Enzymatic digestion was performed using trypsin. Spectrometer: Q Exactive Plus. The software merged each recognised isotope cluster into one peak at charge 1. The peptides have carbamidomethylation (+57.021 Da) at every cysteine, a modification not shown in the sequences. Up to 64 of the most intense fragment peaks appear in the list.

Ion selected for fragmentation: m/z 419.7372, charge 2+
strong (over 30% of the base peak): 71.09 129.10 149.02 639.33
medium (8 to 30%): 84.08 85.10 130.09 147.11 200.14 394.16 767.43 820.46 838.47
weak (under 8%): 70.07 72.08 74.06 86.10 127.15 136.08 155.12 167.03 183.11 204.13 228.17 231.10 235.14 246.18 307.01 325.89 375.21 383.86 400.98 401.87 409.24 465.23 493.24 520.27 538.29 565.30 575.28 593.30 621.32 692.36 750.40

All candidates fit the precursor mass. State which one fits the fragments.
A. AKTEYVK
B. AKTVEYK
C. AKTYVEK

The peptide is AKTEYVK (A). Matched b and y ions by option: 9 for A, 6 for B and 6 for C.

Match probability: 0.99
Fragment matches:
- 129.10: y1-H2O
- 639.33: y5
- 84.08: imm. K-NH3
- 147.11: y1
- 838.47: parent
- 394.16: internal-TEY
- 767.43: y6
- 200.14: b2
- 130.09: y1-NH3
- 246.18: y2
- 409.24: y3
- 750.40: y6-NH3
- 72.08: imm. V
- 621.32: y5-H2O
- 538.29: y4
- 136.08: imm. Y
- 74.06: imm. T
- 183.11: b2-NH3
- 692.36: b6
- 593.30: b5
- 520.27: y4-H2O
- 375.21: y6-H2O++
- 575.28: b5-H2O
- 228.17: y2-H2O
- 565.30: a5